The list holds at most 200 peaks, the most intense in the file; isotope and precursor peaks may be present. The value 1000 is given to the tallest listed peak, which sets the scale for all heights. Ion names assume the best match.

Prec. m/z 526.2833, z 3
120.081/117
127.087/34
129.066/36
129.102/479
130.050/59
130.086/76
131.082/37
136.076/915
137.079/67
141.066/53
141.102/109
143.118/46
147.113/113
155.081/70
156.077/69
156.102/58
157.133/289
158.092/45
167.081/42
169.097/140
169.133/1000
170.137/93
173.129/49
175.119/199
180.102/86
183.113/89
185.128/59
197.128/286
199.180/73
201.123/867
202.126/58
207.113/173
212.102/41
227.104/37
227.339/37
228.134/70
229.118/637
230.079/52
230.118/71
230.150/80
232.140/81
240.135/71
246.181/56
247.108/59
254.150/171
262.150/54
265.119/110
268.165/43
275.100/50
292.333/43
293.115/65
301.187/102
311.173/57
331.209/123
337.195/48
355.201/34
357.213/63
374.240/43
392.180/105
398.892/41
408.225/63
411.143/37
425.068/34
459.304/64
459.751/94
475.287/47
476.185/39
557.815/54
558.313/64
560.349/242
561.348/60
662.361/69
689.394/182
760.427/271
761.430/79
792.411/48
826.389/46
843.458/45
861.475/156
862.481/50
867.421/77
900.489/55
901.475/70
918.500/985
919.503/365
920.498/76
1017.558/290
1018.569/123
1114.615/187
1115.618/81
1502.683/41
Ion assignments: [(136.076, "immonium Y"), (137.079, "immonium Y 13C"), (141.102, "int AP-CO"), (158.092, "y1-NH3"), (169.097, "int AP"), (169.133, "int PV-CO"), (170.137, "int PV-CO 13C"), (175.119, "y1"), (197.128, "int PV"), (201.123, "a2"), (202.126, "a2 13C"), (229.118, "b2"), (230.150, "y4^2"), (232.140, "y2"), (254.150, "int PVG"), (265.119, "int EY-CO"), (268.165, "int APV"), (275.100, "int EY-H2O"), (293.115, "int EY"), (331.209, "y3"), (392.180, "b3"), (459.304, "y4"), (459.751, "y9^2"), (557.815, "y11^2"), (558.313, "y11^2 13C"), (560.349, "y5"), (561.348, "y5 13C"), (689.394, "y6"), (760.427, "y7"), (761.430, "y7 13C"), (843.458, "y8-H2O"), (861.475, "y8"), (862.481, "y8 13C"), (900.489, "y9-H2O"), (901.475, "y9-NH3"), (918.500, "y9"), (919.503, "y9 13C"), (1017.558, "y10"), (1018.569, "y10 13C"), (1114.615, "y11"), (1115.618, "y11 13C")]
Best candidate: VEYAPVGTAETKVGR - confident
Molecular formula: C69H113N19O23
Matched intensity: 71%
Bond coverage: 13 of 14
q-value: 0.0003
Specificity: one end was not made by the enzyme
Order not fixed by the main ion series: V1-E2

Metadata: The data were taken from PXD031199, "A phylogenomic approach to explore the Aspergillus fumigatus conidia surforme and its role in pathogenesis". Sample conditions: material: conidial surface peptides (trypsin shaving); medium: potato dextrose agar. Proteolytic enzyme: trypsin. Acquired on Q Exactive HF.